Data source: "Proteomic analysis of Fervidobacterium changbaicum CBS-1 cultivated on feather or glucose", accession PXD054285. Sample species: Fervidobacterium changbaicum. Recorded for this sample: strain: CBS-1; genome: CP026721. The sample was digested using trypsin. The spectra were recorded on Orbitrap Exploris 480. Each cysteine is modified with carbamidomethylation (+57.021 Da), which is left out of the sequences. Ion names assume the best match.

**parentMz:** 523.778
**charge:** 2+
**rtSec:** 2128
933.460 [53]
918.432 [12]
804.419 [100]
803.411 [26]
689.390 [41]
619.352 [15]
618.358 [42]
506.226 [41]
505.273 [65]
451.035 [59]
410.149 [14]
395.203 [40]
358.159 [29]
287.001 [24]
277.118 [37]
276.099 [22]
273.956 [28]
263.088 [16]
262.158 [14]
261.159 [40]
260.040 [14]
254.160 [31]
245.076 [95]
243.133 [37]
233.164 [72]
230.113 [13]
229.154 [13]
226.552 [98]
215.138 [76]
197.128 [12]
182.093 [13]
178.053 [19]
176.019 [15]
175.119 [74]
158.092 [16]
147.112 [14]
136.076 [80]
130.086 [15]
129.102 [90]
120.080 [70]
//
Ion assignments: 505.273 [y5] | 618.358 [y6 +L] | 689.390 [y7 +A] | 804.419 [y8 +D] | 933.460 [y9 +E] | 243.133 [b2 +IE] | 358.159 [b3 +D] | 215.138 [a2]
Matches:
#1 IEDALSATRA: 99%
Modified residues: none
Monoisotopic mass: 1045.5404 Da
Share of listed intensity explained: 28%
Protein's organism: Fervidobacterium changbaicum
Neutral mass: 1045.541 Da
Order taken from the database: S6-A10